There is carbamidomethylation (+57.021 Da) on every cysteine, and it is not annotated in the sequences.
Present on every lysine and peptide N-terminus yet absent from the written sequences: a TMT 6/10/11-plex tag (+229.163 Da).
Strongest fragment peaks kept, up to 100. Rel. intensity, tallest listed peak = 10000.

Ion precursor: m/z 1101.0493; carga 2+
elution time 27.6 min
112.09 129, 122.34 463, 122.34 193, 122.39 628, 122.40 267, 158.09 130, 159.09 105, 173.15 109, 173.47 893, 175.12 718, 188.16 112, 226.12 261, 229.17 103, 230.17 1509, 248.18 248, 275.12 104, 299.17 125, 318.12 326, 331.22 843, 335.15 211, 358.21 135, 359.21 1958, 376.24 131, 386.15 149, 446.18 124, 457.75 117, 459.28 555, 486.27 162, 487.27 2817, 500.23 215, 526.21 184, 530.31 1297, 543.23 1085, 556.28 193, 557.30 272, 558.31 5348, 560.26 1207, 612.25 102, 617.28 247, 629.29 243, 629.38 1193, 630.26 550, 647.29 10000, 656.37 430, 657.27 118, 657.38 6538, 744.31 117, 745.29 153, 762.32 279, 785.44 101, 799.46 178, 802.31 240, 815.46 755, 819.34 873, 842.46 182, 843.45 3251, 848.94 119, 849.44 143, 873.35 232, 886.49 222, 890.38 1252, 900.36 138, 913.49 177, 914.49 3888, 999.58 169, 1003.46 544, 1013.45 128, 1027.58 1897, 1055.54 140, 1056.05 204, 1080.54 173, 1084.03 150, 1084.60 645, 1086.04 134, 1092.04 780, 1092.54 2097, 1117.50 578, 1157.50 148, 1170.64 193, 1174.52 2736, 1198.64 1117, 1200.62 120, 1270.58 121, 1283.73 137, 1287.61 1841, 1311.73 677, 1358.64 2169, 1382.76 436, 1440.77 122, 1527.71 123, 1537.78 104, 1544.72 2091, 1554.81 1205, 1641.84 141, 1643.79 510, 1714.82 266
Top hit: EQAVWALGNIAGDSPQCR (confidence 99%)
Elemental formula: C91[13C]4H150N27[15N]O30S; Theoretical neutral mass: 2200.0898 Da; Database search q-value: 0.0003; Protein: Importin subunit alpha (CTHT_0052900, G0SDT2); Position in protein: 184-201; Measured neutral mass: 2200.084 Da
Fragment annotation: {"112.09": "immonium R-NH3", "158.09": "y(1)-NH3", "159.09": "immonium W", "175.12": "y(1)", "226.12": "internal PQ", "230.17": "intact tag", "299.17": "internal QAV", "318.12": "y(2)-NH3", "331.22": "a(1)", "335.15": "y(2)", "359.21": "b(1)", "386.15": "internal PQC", "446.18": "y(3)-NH3", "459.28": "a(2)", "487.27": "b(2)", "530.31": "a(3)", "543.23": "y(4)-NH3", "558.31": "b(3)", "560.26": "y(4)", "629.38": "a(4)", "630.26": "y(5)-NH3", "647.29": "y(5)", "657.38": "b(4)", "744.31": "y(6)-H2O", "745.29": "y(6)-NH3", "762.32": "y(6)", "802.31": "y(7)-NH3", "815.46": "a(5)", "819.34": "y(7)", "843.45": "b(5)", "873.35": "y(8)-NH3", "886.49": "a(6)", "890.38": "y(8)", "914.49": "b(6)", "999.58": "a(7)", "1003.46": "y(9)", "1027.58": "b(7)", "1084.60": "b(8)", "1092.04": "precursor-H2O++", "1092.54": "precursor-NH3++", "1117.50": "y(10)", "1157.50": "y(11)-NH3", "1170.64": "a(9)", "1174.52": "y(11)", "1198.64": "b(9)", "1270.58": "y(12)-NH3", "1283.73": "a(10)", "1287.61": "y(12)", "1311.73": "b(10)", "1358.64": "y(13)", "1382.76": "b(11)", "1527.71": "y(14)-NH3", "1537.78": "b(13)-NH3", "1544.72": "y(14)", "1554.81": "b(13)", "1641.84": "b(14)", "1643.79": "y(15)", "1714.82": "y(16)"}

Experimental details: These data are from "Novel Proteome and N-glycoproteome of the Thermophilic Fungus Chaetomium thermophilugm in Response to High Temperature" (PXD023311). Species: Thermochaetoides thermophila. Recorded for this sample: strain: CGMCC 3.17990; material: mycelium; medium: CCM medium; time: 3 days growth; temperature: 30, 50 and 55 °C mixed in one TMT set; fraction: 6. Digested with trypsin. For these measurements the instrument was Q Exactive Plus and fragmentation was done by HCD.